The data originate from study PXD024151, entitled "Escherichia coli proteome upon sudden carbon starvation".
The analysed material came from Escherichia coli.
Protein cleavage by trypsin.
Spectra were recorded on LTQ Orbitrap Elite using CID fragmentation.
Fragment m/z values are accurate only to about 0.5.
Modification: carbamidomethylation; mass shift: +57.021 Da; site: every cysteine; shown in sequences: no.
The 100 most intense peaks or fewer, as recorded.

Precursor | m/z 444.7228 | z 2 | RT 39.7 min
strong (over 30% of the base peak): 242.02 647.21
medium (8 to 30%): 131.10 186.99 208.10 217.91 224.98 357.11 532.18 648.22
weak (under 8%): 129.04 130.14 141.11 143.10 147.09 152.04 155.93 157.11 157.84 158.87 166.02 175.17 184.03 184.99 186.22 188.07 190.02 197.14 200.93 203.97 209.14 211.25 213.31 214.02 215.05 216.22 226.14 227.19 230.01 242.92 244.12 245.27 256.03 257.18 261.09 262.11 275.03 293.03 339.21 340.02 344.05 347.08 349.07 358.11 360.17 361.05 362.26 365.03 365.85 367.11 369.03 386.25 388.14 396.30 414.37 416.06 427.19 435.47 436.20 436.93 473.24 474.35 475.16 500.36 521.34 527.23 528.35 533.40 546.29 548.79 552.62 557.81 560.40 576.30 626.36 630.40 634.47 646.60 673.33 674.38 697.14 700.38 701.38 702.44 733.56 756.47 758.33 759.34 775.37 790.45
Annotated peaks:
- 175.17: y1 +R
- 361.05: y2 +W
- 475.16: y3 +N
- 532.18: y4 +G
- 647.21: y5 +D
- 775.37: y6 +Q
- 388.14: y6++
- 242.02: b2 +LQ
- 357.11: b3 +D
- 758.33: y6-NH3
- 224.98: b2-NH3
- 214.02: a2
- 358.11: b3 iso1
- 648.22: y5 iso1
- 759.34: y6-NH3 iso1
Rank 1: LQDGNWR
Probability: 99%
Other candidates: -
Backbone bonds with an ion: 6 of 6
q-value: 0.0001
Source protein: Outer membrane protein assembly factor BamD (bamD, P0AC04)
Taxon: Escherichia coli
Residues whose order the peaks leave open: none